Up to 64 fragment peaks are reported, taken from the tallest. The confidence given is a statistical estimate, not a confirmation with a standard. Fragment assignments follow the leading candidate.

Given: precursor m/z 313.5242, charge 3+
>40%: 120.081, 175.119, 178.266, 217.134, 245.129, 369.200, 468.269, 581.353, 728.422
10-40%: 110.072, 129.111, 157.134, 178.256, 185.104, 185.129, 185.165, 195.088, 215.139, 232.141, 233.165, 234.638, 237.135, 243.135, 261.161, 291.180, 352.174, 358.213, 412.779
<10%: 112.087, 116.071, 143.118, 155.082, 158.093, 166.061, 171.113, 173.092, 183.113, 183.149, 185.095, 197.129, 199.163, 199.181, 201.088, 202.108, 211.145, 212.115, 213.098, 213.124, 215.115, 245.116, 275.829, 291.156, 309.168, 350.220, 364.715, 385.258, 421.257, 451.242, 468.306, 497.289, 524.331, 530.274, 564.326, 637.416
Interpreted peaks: 110.072 is Imm-H | 112.087 is Imm-R-NH3 | 120.081 is Imm-F | 158.093 is y1-NH3 | 175.119 is y1 | 183.149 is a2 | 185.104 is y3++ | 195.088 is internal HG | 211.145 is b2 | 215.115 is y2-NH3 | 217.134 is internal PF-CO | 232.141 is y2 | 233.165 is internal FL-CO | 234.638 is y4++ | 237.135 is internal VH | 245.129 is internal PF | 261.161 is internal FL | 275.829 is y7+++ | 291.180 is y5++ | 350.220 is internal LVH | 352.174 is y3-NH3 | 358.213 is b3 | 364.715 is y6++ | 369.200 is y3 | 451.242 is y4-NH3 | 468.269 is y4 | 497.289 is internal FLVH | 564.326 is y5-NH3 | 581.353 is y5 | 728.422 is y6
Putative IDs:
#1 LPFLVHGR [99%]
Modifications: none | Chemical formula: C45H71N13O9 | Error: +1.1 ppm | Matched intensity: 72% | Cleavages seen: 7 of 7 | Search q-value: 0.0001 | Protein match: Trehalosemaltose transcriptional regulator protein, LacI family (thuR, Q2JZ84) | Location: 140-147 | Precursor neutral mass: 937.551 Da

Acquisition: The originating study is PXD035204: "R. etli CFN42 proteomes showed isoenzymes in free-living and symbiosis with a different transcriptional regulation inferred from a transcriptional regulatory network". The material is from Rhizobium etli CFN 42. The sample: strain: CFN42; material: free-living cells; setting: free-living culture; time: 6 h growth; medium: minimal medium with ammonium chloride and succinate. Proteins were digested with trypsin. The mass spectrometer used was LTQ, with HCD as the fragmentation method.